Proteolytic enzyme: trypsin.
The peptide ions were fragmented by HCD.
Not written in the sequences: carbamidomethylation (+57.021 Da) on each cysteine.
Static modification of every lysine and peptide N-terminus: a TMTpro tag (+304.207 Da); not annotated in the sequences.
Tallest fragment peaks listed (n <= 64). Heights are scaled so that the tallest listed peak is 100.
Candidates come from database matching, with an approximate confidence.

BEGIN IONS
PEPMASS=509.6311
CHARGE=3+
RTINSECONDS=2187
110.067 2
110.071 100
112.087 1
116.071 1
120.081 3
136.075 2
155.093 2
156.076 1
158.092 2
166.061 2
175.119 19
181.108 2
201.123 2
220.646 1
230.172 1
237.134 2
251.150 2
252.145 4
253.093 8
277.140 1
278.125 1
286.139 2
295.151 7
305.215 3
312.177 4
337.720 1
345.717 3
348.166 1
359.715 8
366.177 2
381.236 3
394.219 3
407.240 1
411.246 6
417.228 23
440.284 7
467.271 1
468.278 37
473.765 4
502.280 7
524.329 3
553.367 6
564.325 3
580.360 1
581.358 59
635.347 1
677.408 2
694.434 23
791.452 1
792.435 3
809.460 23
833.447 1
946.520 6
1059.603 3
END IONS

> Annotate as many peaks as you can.
110.07  imm(H)
581.36  b2
468.28  b1
809.46  y7
694.43  y6
417.23  b4++
175.12  y1
253.09  internal HD
359.72  b3++
502.28  b6++
440.28  a1
295.15  y2-NH3
553.37  a2
411.25  y3
312.18  y2
473.77  b5++
524.33  y4
305.22  intact tag
394.22  y3-NH3
564.33  y5-NH3
1059.60  y9
792.44  y7-NH3
136.08  imm(Y)
158.09  y1-NH3
237.13  internal VH
366.18  internal LHD
286.14  internal DLG
677.41  y6-NH3
251.15  internal LH
833.45  b4
407.24  internal GIVH
112.09  imm(R-NH3)
791.45  y7-H2O

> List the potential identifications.
1) YLHDLGIVHR | 99%

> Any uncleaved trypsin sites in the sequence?
No missed sites.

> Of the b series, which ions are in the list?
b1, b2, b3, b4, b5 and b6.

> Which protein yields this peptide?
Calcium/calmodulin-dependent protein kinase type 1 (CAMK1, Q14012), residues 131 to 140.

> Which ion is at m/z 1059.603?
The signal at m/z 1059.603 corresponds to y9, namely the last 9 residues (LHDLGIVHR), charge 1+.